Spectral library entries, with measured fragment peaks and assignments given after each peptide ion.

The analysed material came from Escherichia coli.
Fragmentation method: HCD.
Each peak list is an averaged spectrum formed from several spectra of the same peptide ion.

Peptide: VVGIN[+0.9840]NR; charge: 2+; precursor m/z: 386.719
55.055 <3>
56.050 <6>
60.045 <3>
63.811 <2>
69.071 <1>
70.066 <23>
72.081 <100> "immonium V"
74.061 <16>
84.045 <11>
84.081 <16>
86.097 <71> "immonium L/I"
87.056 <2> "immonium N"
88.040 <1>
100.113 <1>
101.071 <8>
101.108 <1>
102.055 <4>
104.053 <5>
110.072 <8>
112.087 <3> "immonium R-17"
113.071 <1>
115.087 <3>
116.071 <2>
120.081 <4>
127.087 <48>
129.066 <2>
129.102 <23>
130.086 <5>
136.076 <31>
141.066 <1>
141.102 <2>
143.118 <8> "int(GI-28)"
147.113 <9>
155.082 <1>
157.109 <1> "y1-18"
157.134 <7>
158.092 <4> "y1-17"
159.076 <2>
159.113 <6>
167.081 <6>
169.097 <1>
169.134 <5>
171.113 <3> "int(GI)"
171.149 <65> "a2"
173.128 <2>
175.119 <26> "y1"
183.113 <9>
184.108 <3>
185.129 <3>
185.165 <2>
186.124 <4>
187.108 <2>
187.144 <1>
192.102 <2>
196.144 <2>
197.128 <7>
199.144 <15> "b2"
201.124 <3>
204.134 <5>
212.103 <10>
213.160 <1>
214.155 <1>
217.137 <3>
224.140 <2>
237.123 <2>
240.134 <2>
242.150 <1>
242.186 <1>
244.166 <4>
245.125 <2>
252.171 <2>
253.094 <1>
256.166 <4> "b3"
260.197 <1>
262.151 <1>
272.135 <5> "y2-17"
289.162 <54> "y2"
303.213 <4>
305.183 <2>
326.674 <3>
341.255 <1>
364.207 <9>
377.197 <5>
404.189 <13> "y3"
432.257 <3>
448.251 <12>
517.271 <4> "y4"
530.201 <1>
557.269 <4> "y5-17"
561.335 <7>
574.294 <45> "y5"
618.357 <19>
630.357 <5>
652.340 <3>
673.362 <7> "y6"
Conf.: secure, 99%